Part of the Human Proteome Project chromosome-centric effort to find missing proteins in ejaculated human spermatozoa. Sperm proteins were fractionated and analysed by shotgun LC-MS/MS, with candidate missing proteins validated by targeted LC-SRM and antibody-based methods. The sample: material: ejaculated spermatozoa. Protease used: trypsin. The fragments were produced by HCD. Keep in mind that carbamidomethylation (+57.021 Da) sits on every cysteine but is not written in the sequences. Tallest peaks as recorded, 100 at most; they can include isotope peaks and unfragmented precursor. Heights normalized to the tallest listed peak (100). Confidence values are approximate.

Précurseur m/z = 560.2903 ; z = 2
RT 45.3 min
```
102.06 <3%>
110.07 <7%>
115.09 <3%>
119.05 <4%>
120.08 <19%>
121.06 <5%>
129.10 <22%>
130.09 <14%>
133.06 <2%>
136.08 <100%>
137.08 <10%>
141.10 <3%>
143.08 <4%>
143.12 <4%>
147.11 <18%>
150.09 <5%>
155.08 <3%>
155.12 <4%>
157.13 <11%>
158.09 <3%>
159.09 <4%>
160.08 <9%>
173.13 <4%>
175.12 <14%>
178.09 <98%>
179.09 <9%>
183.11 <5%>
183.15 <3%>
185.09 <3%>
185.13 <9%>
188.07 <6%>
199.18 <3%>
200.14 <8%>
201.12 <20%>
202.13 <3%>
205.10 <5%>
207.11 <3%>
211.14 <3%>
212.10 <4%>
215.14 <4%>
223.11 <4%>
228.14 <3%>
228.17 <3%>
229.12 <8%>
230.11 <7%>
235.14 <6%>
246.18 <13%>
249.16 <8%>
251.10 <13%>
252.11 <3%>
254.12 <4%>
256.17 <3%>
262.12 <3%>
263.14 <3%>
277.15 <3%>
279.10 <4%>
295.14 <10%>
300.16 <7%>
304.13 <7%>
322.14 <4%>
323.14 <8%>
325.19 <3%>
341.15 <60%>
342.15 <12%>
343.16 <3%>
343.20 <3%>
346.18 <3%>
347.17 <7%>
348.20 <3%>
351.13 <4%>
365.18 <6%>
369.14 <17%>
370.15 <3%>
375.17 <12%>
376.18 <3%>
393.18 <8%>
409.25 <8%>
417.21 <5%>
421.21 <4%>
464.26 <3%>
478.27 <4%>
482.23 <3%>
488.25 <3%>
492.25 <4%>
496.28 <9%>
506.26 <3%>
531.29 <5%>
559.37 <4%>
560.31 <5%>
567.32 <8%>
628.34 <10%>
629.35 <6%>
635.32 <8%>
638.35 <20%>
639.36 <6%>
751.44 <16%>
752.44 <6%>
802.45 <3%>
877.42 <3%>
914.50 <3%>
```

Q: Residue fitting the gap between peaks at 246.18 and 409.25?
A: Observed 163.07, residue mass 163.06, matched to tyrosine (Y).

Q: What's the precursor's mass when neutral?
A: In daltons, 1118.566, from (m/z − 1.00728) × 2.

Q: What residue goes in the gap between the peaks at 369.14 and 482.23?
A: Gap 113.09: leucine or isoleucine (L/I), residue mass 113.08.

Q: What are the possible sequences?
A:
  (+42.01)-YYIAASYVK: 0.99

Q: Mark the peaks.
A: 115.09 [int AA-CO], 129.10 [y1-H2O+], 130.09 [y1-NH3+], 136.08 [immonium Y], 137.08 [immonium Y 13C], 143.08 [int AA], 147.11 [y1+], 157.13 [int IA-CO], 178.09 [a1+], 179.09 [a1+ 13C], 185.13 [int IA], 212.10 [int AAS-H2O], 223.11 [int SY-CO], 228.17 [y2-H2O+], 230.11 [int AAS], 235.14 [int YV-CO], 246.18 [y2+], 249.16 [int YI-CO], 251.10 [int SY], 252.11 [int SY 13C], 256.17 [int IAA], 263.14 [int YV], 277.15 [int YI], 304.13 [int ASY-H2O], 322.14 [int ASY], 341.15 [a2+], 342.15 [a2+ 13C], 343.20 [int IAAS], 351.13 [b2-H2O+], 369.14 [b2+], 370.15 [b2+ 13C], 393.18 [int AASY], 409.25 [y3+], 421.21 [int ASYV], 478.27 [y4-H2O+], 482.23 [b3+], 496.28 [y4+], 567.32 [y5+], 638.35 [y6+], 639.36 [y6+ 13C], 751.44 [y7+], 752.44 [y7+ 13C], 914.50 [y8+]

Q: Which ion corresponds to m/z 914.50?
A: That's y8+ at m/z 914.50, in other words the last 8 residues (YIAASYVK), charge 1+.

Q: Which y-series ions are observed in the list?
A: y1, y2, y3, y4, y5, y6, y7 and y8.

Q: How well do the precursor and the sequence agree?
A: Since the calculated m/z is 560.2897, the error works out to +1.1 ppm.